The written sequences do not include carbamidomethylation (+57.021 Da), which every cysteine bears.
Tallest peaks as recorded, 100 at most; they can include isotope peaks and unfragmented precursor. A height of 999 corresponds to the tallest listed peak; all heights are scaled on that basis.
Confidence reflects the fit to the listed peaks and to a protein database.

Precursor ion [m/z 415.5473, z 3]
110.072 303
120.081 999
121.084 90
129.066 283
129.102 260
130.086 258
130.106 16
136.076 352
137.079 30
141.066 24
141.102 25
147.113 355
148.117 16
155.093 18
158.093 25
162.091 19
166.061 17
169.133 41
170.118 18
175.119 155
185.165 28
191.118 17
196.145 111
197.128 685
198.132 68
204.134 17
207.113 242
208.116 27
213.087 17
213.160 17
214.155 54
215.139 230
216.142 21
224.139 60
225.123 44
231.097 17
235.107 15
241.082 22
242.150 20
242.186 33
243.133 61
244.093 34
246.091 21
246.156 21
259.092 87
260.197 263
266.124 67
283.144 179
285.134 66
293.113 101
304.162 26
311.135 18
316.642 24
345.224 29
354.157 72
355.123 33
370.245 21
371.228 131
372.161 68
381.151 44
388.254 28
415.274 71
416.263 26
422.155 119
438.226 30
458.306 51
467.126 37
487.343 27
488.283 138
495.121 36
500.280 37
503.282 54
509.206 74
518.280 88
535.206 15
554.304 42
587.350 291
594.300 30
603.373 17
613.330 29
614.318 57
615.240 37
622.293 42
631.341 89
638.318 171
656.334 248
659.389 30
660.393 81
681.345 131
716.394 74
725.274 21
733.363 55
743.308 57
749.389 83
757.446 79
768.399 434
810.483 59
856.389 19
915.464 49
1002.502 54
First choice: EISFHQDQIK (confident)
Modified residues: none
Share of listed intensity explained: 41%
Observed mass: 1243.620 Da
Labelled peaks: immonium H 110.072; immonium F 120.081; immonium F+i 121.084; y1-H2O 129.102; y1-NH3 130.086; y1-H2O+i 130.106; y1 147.113; y1+i 148.117; a2 215.139; a2+i 216.142; b2-H2O 225.123; y2-H2O 242.186; b2 243.133; y2 260.197; y3-H2O 370.245; y3-NH3 371.228; internal-HQD 381.151; y3 388.254; y4 503.282; y5-H2O 613.330; y5-NH3 614.318; y5 631.341; y6 768.399; y7 915.464; y8 1002.502

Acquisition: The study's record names Spodoptera frugiperda and Trichoplusia ni. The sample: strain: Sf21; material: cells; extract: tryptic peptides, high pH reversed-phase prefractionated; method: MaxQuant Andromeda peak list, HCD FTMS. enzyme=trypsin. The software merged each recognised isotope cluster into one peak at charge 1.